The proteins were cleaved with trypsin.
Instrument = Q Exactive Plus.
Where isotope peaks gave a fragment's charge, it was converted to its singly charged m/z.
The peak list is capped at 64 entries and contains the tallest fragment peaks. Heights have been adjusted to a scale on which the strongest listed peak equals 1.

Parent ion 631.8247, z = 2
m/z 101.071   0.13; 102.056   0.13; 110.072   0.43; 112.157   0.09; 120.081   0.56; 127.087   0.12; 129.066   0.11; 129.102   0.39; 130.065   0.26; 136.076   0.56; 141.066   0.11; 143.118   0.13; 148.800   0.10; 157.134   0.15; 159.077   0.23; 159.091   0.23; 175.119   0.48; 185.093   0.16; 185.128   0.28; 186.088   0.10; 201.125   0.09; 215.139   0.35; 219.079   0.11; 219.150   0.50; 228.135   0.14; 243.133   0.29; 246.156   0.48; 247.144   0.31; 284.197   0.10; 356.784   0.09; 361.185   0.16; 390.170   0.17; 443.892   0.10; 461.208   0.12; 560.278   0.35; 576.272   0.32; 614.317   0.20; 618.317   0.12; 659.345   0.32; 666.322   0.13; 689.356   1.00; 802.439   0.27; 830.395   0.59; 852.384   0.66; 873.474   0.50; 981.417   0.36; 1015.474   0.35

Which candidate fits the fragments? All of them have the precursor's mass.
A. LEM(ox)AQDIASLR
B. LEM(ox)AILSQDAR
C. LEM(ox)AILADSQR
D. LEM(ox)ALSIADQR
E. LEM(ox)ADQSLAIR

The answer is B, LEM(ox)AILSQDAR. Ion types: b and y; matched: 6 for A, 10 for B, 8 for C, 7 for D and 6 for E.

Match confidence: 99%
Annotation:
- y1, 175.119
- y2, 246.156
- y3, 361.185
- y5, 576.272
- y6, 689.356
- y7, 802.439
- y8, 873.474
- b2, 243.133
- b3, 390.170
- b4, 461.208
- a2, 215.139
- imm. Q, 101.071
- imm. E, 102.056